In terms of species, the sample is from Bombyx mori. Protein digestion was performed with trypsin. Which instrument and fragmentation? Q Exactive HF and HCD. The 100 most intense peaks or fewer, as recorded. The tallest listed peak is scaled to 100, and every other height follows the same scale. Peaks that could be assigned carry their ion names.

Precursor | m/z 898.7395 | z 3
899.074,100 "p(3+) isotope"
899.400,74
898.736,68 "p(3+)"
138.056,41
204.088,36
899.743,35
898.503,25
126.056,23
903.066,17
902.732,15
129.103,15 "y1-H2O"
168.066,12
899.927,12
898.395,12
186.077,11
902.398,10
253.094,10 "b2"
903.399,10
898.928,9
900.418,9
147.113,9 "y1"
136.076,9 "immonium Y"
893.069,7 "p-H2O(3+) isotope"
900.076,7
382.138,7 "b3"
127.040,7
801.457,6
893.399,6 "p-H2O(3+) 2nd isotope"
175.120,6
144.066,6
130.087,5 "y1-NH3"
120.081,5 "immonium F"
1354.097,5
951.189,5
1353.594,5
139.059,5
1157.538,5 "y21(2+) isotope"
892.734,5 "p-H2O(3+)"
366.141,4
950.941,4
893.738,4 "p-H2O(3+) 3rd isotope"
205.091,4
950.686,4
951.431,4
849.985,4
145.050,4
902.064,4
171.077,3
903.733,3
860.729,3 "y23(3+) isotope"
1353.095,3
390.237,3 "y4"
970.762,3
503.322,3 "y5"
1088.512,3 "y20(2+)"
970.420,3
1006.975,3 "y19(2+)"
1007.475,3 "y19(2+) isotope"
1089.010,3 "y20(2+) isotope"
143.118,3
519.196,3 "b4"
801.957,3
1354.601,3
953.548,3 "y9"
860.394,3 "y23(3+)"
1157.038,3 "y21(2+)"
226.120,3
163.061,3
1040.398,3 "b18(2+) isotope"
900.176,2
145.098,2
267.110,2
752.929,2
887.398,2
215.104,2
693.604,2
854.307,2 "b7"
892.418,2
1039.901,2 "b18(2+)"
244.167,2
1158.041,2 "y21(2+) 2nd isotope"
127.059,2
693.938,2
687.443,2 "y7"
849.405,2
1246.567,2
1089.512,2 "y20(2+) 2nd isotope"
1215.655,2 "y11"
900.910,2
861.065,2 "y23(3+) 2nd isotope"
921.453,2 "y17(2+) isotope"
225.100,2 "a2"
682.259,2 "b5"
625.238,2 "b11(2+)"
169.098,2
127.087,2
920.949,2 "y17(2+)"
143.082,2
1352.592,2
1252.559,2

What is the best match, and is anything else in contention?
DHEHYGDSGHNTEFDHEAILGSVK
Confidence in the match: 99%
Competing matches: none close